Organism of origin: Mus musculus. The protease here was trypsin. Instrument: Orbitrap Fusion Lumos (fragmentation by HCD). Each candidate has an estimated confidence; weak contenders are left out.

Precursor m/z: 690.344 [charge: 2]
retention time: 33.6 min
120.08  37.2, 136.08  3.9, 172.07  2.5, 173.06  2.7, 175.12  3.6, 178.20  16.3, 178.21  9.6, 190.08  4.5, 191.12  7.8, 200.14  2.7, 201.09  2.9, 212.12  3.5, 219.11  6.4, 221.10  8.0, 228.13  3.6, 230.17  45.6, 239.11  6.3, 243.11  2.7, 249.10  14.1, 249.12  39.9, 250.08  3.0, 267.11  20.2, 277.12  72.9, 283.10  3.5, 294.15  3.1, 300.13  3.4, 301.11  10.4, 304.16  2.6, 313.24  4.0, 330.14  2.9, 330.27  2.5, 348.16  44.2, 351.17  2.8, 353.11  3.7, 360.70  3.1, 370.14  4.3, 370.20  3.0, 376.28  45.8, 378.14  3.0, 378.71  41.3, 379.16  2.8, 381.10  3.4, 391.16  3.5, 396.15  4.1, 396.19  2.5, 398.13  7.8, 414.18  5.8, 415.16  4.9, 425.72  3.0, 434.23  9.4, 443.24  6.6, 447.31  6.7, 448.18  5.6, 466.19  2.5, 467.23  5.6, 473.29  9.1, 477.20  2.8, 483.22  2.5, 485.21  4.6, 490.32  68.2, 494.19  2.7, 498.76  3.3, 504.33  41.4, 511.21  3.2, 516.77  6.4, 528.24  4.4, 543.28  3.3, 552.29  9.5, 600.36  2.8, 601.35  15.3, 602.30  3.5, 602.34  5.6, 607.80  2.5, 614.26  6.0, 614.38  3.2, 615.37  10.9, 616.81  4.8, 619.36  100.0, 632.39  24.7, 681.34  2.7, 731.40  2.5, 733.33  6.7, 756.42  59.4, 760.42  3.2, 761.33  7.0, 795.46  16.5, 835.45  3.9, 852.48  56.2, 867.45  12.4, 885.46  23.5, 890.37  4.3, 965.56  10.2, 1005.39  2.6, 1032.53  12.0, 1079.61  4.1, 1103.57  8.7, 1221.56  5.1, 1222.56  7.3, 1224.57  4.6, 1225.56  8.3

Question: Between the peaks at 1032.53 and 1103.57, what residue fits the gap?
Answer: Difference 71.04, in line with alanine (A) (residue mass 71.04).

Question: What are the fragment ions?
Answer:
376.28 → y1 +K(tmt)
490.32 → y2 +N
619.36 → y3 +E
756.42 → y4 +H
378.71 → y4^2+
885.46 → y5 +E
443.24 → y5^2+
1032.53 → y6 +F
516.77 → y6^2+
1103.57 → y7 +A
552.29 → y7^2+
616.81 → y8^2+ +E
277.12 → b2 +FE
348.16 → b3 +A
761.33 → b6 +FEH
890.37 → b7 +E
473.29 → y2-17
601.35 → y3-18
602.34 → y3-17
370.20 → y4-17^2+
867.45 → y5-18
434.23 → y5-18^2+
543.28 → y7-18^2+
607.80 → y8-18^2+
330.14 → b3-18
249.12 → a2
733.33 → a6
681.34 → prec-18^2+
191.12 → int AF-28
201.09 → int EA
219.11 → int AF
239.11 → int EH-28
249.10 → int EH-18
267.11 → int EH
378.14 → int EHE-18
396.15 → int EHE
414.18 → int FEH
477.20 → int EAFE
485.21 → int AFEH
120.08 → imm(F)
230.17 → whole tag

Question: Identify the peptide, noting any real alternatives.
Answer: FEAFEHENK(tmt)
Confidence: 99%

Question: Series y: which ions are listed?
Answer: y1, y2, y3, y4, y5, y6, y7 and y8.